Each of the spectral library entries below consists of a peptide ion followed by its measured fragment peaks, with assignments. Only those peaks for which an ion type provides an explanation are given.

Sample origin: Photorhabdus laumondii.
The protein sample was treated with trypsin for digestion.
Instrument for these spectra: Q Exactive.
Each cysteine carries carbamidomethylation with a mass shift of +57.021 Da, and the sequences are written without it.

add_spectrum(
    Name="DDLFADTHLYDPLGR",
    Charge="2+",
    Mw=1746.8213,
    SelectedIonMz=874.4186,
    mzs=np.array([442.278, 344.146, 720.368, 833.452, 1306.560, 1257.624, 970.512, 1071.560, 1186.588, 557.305, 702.850, 231.062, 629.316, 1028.469, 915.384, 759.391, 491.214, 1404.694, 316.151, 175.119, 536.284, 865.414, 485.759, 232.141, 529.241, 1191.534, 887.388, 562.251, 239.114, 778.326, 593.796, 425.252, 334.140, 817.408, 136.076, 816.906, 424.267, 261.159, 352.198, 463.220, 1288.549, 251.151, 233.165, 677.277, 354.141]),
    intensities=np.array([100.0, 28.5, 20.1, 18.8, 16.3, 15.4, 14.7, 12.6, 12.5, 9.3, 8.9, 8.1, 7.8, 7.7, 7.6, 7.3, 6.4, 6.2, 6.2, 6.1, 5.7, 4.9, 4.2, 4.1, 3.9, 3.9, 3.7, 3.5, 3.5, 3.5, 3.1, 3.0, 3.0, 2.6, 2.4, 2.4, 2.1, 2.1, 2.0, 2.0, 1.8, 1.8, 1.6, 1.6, 1.6]),
    label=["y4", "b3", "y6", "y7", "b11", "y11", "y8", "y9", "y10", "y5", "y12 2+", "b2", "y11 2+", "b9", "b8", "y13 2+", "b4", "y12", "a3", "y1", "y9 2+", "precursor-H2O 2+", "y8 2+", "y2", "int(HLYD)", "b10", "a8", "b5", "int(TH)", "b7", "y10 2+", "y4-NH3", "int(FAD)", "y14 2+ isotope", "Y immonium", "y14 2+", "y4-H2O", "int(LF)", "int(THL)", "a4", "b11-H2O", "int(HL)", "int(LF-CO)", "b6", "int(DTH)"]
)
Estimated probability: 99%

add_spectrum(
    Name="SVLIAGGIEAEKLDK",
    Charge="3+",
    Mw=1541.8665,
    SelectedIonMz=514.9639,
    mzs=np.array([159.113, 187.108, 199.181, 565.807, 1130.607, 832.442, 530.289, 227.176, 300.192, 1059.570, 703.400, 147.113, 129.103, 622.349, 299.172, 678.890, 130.087, 262.140, 157.134, 501.777, 1002.543, 185.129, 503.318, 632.363, 814.438, 375.224, 945.529, 129.066, 186.087, 228.135, 473.267, 416.725, 298.213, 407.719]),
    intensities=np.array([100.0, 48.5, 42.4, 41.6, 25.7, 25.0, 20.6, 17.2, 16.7, 15.8, 15.4, 12.6, 10.6, 10.4, 8.3, 7.4, 7.2, 6.6, 6.4, 6.3, 6.1, 5.9, 5.8, 4.9, 4.4, 4.0, 3.6, 3.4, 3.3, 3.0, 2.9, 2.5, 2.5, 2.3]),
    label=["a2", "b2", "int(LI-CO)", "y11 2+", "y11", "y7", "y10 2+", "int(LI)", "b3", "y10", "y6", "y1", "y1-H2O", "y12 2+", "int(IAGG)", "y13 2+", "y1-NH3", "y2", "int(IA-CO)", "y9 2+", "y9", "int(IA)", "y4", "y5", "y7-H2O", "y3", "y8", "int(AG)", "int(AGG)", "int(GGI)", "y8 2+", "y7 2+", "int(LIA)", "y7-H2O 2+"]
)
Estimated probability: 99%